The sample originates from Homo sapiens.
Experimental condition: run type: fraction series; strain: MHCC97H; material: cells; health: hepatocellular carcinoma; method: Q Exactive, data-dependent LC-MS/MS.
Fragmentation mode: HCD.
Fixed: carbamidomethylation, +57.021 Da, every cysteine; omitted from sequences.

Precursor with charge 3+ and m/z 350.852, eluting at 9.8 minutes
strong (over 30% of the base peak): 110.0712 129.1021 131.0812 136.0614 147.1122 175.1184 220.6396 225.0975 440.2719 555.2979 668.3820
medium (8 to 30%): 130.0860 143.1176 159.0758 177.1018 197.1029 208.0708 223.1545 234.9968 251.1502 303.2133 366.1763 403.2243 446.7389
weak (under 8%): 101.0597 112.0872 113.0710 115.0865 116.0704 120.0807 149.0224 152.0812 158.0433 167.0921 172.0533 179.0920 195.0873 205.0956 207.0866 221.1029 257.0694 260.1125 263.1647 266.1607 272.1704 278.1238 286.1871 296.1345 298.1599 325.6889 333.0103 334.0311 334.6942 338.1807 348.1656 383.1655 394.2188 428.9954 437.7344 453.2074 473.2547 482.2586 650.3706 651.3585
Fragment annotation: 110.0712 (immonium H), 112.0872 (immonium R-NH3), 131.0812 (a2), 159.0758 (b2), 175.1184 (y1), 197.1029 (int SH-CO), 207.0866 (int SH-H2O), 220.6396 (y3 2+), 223.1545 (int HL-CO), 225.0975 (int SH), 251.1502 (int HL), 266.1607 (int HK), 278.1238 (int ASH-H2O), 286.1871 (y2-NH3), 296.1345 (int ASH), 298.1599 (y7 3+), 303.2133 (y2), 325.6889 (y5-H2O 2+), 334.6942 (y5 2+), 338.1807 (int SHL), 366.1763 (int HLD), 383.1655 (b4), 394.2188 (y6-H2O 2+), 403.2243 (y6 2+), 437.7344 (y7-H2O 2+), 440.2719 (y3), 446.7389 (y7 2+), 453.2074 (int SHLD), 473.2547 (y8-H2O 2+), 482.2586 (y8 2+), 555.2979 (y4), 650.3706 (y5-H2O), 651.3585 (y5-NH3), 668.3820 (y5)
Shortlist:
  SASHLDHKR | near certain, 99%
Matched intensity: 71%
Bonds covered: 8 of 8